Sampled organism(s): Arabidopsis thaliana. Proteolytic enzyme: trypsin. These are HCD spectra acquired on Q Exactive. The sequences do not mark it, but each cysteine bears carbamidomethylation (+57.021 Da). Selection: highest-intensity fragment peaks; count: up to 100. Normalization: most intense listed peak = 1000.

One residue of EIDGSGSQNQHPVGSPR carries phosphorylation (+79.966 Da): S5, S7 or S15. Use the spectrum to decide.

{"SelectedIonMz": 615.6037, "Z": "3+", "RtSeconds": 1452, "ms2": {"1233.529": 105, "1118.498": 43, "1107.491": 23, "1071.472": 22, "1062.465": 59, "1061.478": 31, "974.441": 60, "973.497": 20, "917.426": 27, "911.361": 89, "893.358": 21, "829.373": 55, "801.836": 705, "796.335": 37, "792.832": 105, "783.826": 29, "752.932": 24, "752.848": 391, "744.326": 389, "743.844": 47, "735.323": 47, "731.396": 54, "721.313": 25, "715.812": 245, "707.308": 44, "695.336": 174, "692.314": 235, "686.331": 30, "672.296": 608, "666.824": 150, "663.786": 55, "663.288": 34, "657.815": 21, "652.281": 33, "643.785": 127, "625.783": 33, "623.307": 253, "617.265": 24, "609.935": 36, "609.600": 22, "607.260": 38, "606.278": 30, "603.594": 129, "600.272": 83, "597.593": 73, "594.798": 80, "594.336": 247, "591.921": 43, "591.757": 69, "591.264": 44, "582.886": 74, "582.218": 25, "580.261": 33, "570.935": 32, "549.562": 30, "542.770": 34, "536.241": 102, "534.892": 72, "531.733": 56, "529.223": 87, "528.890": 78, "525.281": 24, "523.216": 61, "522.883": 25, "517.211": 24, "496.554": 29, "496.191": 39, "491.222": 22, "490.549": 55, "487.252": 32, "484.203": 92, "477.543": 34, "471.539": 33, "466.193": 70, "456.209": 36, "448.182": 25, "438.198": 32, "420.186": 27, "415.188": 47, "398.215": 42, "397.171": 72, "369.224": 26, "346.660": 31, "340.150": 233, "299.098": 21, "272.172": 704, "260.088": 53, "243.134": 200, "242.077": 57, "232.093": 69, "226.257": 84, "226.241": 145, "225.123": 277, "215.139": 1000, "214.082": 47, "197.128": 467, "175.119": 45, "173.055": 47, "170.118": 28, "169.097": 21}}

Judged by y(9)++ at 536.241, y(10)++ at 600.272 and y(6) at 692.314, the fit is to S15 and not to S7. Evidence: y(11)++ at 643.785, y(12)++ at 672.296 and y(6) at 692.314. Fits S15. Does not fit S5. The modification is located at S15, i.e. EIDGSGSQNQHPVGS(ph)PR.

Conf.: confident
Ion assignments:
ion	m/z
a(2)	215.139
y(15)++	801.836
y(2)	272.172
y(12)++	672.296
int. PV	197.128
y(15)-H3PO4++	752.848
y(14)++	744.326
b(2)-H2O	225.123
y(12)-H3PO4++	623.307
y(6)-H3PO4	594.336
y(13)++	715.812
y(6)	692.314
b(3)-H2O	340.150
b(2)	243.134
y(14)-H3PO4++	695.336
y(13)-H3PO4++	666.824
y(11)++	643.785
y(15)-H2O++	792.832
y(9)++	536.241
b(5)-H2O	484.203
y(10)++	600.272
y(11)-H3PO4++	594.798
y(15)+++	534.892
b(4)-H2O	397.171
y(10)-NH3++	591.757
int. SGS	232.093
int. DGS-H2O	242.077
y(7)	829.373
y(12)-NH3++	663.786
y(7)-H3PO4	731.396
int. DGS	260.088
int. DG	173.055
y(14)-H2O++	735.323
int. SGS-H2O	214.082
y(1)	175.119
y(10)-H2O++	591.264
y(4)-H3PO4	398.215
y(4)	496.191
prec-H2O+++ 13C	609.935
y(12)-H2O++	663.288
y(9)-H3PO4++	487.252
y(6)++	346.660
y(14)+++	496.554
b(12)-NH3++	617.265
y(9)	1071.472
prec-H2O+++	609.600
y(9)-H3PO4	973.497